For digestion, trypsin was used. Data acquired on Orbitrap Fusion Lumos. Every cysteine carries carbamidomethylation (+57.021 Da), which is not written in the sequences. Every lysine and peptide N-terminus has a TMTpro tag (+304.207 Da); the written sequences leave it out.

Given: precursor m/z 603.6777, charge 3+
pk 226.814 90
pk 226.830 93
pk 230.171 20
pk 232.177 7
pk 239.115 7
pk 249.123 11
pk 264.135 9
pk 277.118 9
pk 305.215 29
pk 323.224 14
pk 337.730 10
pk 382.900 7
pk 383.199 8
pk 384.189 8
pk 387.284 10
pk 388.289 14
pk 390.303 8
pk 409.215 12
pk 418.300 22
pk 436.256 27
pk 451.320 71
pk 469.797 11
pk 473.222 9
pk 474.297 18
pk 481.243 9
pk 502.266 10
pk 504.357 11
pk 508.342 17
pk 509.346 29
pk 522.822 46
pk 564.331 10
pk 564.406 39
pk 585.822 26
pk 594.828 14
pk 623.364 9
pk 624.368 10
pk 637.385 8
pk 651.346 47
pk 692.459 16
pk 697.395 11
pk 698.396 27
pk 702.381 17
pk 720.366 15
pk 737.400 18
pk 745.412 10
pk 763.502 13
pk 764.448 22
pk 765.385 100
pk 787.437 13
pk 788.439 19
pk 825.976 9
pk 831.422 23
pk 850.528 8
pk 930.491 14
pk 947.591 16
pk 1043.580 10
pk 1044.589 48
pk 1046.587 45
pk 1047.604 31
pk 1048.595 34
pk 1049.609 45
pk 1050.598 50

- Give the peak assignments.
  intact tag	305.215
int. PSAQ	384.189
b1	436.256
y1	451.320
y6++	474.297
int. PPSAQ	481.243
y7++	522.822
y2	564.406
b3	651.346
y3	692.459
a4	737.400
y4	763.502
b4	765.385
y5	850.528
y6	947.591

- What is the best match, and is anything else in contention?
  #1 MTNNPPSAQIK (prob. 0.99)